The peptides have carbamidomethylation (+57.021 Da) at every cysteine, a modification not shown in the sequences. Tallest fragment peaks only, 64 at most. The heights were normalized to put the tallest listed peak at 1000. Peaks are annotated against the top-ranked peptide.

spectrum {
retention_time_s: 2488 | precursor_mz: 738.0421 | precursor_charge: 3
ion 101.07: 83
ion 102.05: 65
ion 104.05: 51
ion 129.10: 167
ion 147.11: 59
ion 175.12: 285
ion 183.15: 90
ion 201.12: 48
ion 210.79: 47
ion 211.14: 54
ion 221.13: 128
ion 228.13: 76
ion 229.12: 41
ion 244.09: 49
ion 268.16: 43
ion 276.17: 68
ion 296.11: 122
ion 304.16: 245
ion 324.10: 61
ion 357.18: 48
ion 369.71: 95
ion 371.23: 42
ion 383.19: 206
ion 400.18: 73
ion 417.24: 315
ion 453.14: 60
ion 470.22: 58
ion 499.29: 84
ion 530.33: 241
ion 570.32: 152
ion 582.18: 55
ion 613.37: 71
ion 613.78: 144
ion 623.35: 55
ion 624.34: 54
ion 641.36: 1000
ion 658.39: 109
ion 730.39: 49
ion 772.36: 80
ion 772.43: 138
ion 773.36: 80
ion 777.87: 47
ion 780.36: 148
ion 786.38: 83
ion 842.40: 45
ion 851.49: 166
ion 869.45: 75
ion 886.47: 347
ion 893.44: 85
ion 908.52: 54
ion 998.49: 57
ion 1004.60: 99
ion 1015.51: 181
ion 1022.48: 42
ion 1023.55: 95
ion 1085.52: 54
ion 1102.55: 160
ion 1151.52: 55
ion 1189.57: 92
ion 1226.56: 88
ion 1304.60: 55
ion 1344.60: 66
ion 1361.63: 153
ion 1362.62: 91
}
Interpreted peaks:
101.07  Imm-Q
102.05  Imm-E
175.12  y_1
183.15  internal PL-CO
211.14  internal PL
244.09  internal EN
268.16  internal PLG
304.16  y_2
369.71  b_8++
371.23  b_3
383.19  internal PLGD
417.24  y_3
470.22  internal PLGDS
499.29  b_5
530.33  y_4
570.32  b_6
613.37  a_7
623.35  b_7-H2O
641.36  b_7
658.39  y_5
772.43  y_6
777.87  b_16++
786.38  y_14++
851.49  b_9
869.45  y_7-NH3
886.47  y_7
908.52  b_10
998.49  y_8-NH3
1015.51  y_8
1023.55  b_11
1085.52  y_9-NH3
1102.55  y_9
1189.57  y_10
1304.60  y_11
1344.60  y_12-NH3
1361.63  y_12
Suggested sequence: KLEGAAAPLGDSSENNQLLER
Est. probability: 99%
Runners-up: none in contention
Modified residues: none | Formula: C92H154N28O35 | Calculated monoisotopic mass: 2211.1131 Da | Intensity explained: 70% | From protein: Dynamin-related protein DNM1-like (LOC116298052, A0A6P8I472) | Protein positions: 418-438 | Neutral mass: 2211.104 Da | Residues the ladder does not order: K1-E3, G4-A5

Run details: The sample originates from Actinia fragacea. Experimental condition: material: nematocysts; extract: SDT buffer protein extract, trypsin digest. Proteolytic enzyme: trypsin. Spectrometer: Q Exactive HF.